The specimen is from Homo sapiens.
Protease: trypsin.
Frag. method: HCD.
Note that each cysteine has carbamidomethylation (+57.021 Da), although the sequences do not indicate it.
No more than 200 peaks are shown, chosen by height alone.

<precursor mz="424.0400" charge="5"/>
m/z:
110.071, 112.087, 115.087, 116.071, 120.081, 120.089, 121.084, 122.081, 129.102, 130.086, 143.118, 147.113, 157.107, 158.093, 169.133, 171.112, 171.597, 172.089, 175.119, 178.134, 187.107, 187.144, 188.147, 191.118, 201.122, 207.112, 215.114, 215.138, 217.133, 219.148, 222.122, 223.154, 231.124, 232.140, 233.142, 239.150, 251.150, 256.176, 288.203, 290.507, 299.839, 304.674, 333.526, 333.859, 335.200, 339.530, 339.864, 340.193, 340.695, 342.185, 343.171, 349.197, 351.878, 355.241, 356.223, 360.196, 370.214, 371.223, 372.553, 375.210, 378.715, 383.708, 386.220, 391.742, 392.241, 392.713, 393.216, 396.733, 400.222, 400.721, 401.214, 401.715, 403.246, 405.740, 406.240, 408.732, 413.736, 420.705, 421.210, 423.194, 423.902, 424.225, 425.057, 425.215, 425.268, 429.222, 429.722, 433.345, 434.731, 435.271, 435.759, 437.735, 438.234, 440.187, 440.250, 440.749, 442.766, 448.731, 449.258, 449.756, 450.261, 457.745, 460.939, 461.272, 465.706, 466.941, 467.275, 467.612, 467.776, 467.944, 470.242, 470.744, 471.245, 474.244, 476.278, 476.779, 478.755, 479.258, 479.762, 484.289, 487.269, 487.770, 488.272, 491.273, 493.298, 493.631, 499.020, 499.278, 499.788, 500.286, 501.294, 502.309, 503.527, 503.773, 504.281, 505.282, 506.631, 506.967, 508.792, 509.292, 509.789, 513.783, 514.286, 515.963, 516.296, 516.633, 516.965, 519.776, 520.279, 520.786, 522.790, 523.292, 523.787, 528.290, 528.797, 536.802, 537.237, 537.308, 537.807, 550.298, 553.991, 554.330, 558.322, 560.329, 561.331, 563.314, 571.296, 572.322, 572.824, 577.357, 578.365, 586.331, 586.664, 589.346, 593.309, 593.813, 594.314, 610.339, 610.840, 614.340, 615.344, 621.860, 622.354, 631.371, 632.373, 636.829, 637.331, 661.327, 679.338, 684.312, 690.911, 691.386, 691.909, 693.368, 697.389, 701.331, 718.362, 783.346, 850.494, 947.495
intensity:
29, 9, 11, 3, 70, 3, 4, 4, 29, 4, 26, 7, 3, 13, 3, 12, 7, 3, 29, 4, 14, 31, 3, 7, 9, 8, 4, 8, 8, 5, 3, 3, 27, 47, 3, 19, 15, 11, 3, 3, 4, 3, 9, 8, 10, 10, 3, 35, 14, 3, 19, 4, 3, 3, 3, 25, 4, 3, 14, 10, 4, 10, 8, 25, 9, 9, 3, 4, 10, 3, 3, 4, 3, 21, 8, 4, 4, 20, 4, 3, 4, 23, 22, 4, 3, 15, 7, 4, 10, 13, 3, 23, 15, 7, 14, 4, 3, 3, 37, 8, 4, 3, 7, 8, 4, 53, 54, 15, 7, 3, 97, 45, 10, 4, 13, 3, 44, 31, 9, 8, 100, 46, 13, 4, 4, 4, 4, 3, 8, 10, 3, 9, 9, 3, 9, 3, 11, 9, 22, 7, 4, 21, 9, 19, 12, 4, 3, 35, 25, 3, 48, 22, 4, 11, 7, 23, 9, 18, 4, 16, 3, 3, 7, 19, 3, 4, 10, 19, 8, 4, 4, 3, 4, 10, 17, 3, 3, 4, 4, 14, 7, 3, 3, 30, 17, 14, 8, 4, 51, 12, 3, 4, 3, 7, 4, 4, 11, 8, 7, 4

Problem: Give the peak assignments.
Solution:
- 487.27: y8^2
- 120.08: immonium F
- 467.28: b12^3+i
- 466.94: b12^3
- 522.79: b9^2
- 232.14: y2
- 487.77: y8^2+i
- 478.76: y8-NH3^2
- 449.26: b8^2
- 340.19: b6-H2O^2
- 479.26: y8-NH3^2+i
- 175.12: y1
- 110.07: immonium H
- 360.20: y3
- 536.80: y9^2
- 437.74: y7^2
- 523.29: b9^2+i
- 405.74: b7^2
- 513.78: b9-H2O^2
- 560.33: b5
- 572.32: b10^2
- 515.96: b13^3
- 343.17: y3-NH3
- 537.31: y9^2+i
- 429.22: y7-NH3^2
- 251.15: int(HL)
- 467.61: b12^3+2i
- 438.23: y7^2+i
- 340.70: b6-H2O^2+i
- 440.25: b8-H2O^2
- 488.27: y8^2+2i
- 158.09: y1-NH3
- 516.30: b13^3+i
- 718.36: y6
- 256.18: int(VR)
- 528.29: y9-NH3^2
- 571.30: y5
- 375.21: b3
- 112.09: immonium R-NH3
- 479.76: y8-NH3^2+2i
- 502.31: int(FVVR)
- 201.12: int(LS)
- 514.29: b9-H2O^2+i
- 406.24: b7^2+i
- 449.76: b8^2+i
- 572.82: b10^2+i
- 191.12: a2
- 429.72: y7-NH3^2+i
- 528.80: y9-NH3^2+i
- 610.34: y10^2
- 610.84: y10^2+i
- 586.66: b15^3+i
- 450.26: b8^2+2i
- 537.81: y9^2+2i
- 701.33: y6-NH3
- 474.24: y4
- 299.84: b8^3
- 396.73: b7-H2O^2
- 440.75: b8-H2O^2+i
- 215.11: y2-NH3
- 349.20: b6^2
- 563.31: b10-H2O^2
- 697.39: b6
- 516.63: b13^3+2i
- 121.08: immonium F+i
- 516.97: b13^3+3i
- 690.91: b12-H2O^2
- 223.15: int(HL-CO)
- 403.25: int(VRF)
- 233.14: y2+i
- 561.33: b5+i
- 172.09: y3-NH3^2
- 621.86: b11^2
- 467.94: b12^3+3i
- 157.11: y1-H2O
- 342.19: y3-H2O
- 586.33: b15^3

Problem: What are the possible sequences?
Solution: AFRGKHLSFVVRFPNQGR - very high

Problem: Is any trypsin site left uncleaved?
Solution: The count is 3, after R3, K5 and R12.

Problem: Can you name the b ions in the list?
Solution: b3, b5, b6, b7, b8, b9, b10, b11, b12, b13 and b15.